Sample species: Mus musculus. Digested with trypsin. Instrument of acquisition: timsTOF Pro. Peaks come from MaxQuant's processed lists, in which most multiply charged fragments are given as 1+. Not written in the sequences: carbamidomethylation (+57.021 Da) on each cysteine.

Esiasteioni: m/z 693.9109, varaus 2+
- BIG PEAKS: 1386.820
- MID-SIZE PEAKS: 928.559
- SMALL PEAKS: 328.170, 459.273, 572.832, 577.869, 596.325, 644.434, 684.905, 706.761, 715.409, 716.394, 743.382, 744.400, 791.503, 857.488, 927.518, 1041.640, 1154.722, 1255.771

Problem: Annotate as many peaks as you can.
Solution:
328.170 b3-H2O+
577.869 y10++
596.325 b5+
644.434 y6+
684.905 p-H2O++
743.382 b6+
791.503 y7+
927.518 b8+
928.559 y8+
1041.640 y9+
1154.722 y10+
1255.771 y11+
1386.820 p+

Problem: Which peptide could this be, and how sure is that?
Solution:
#1 MTLLHFIALTVK: very high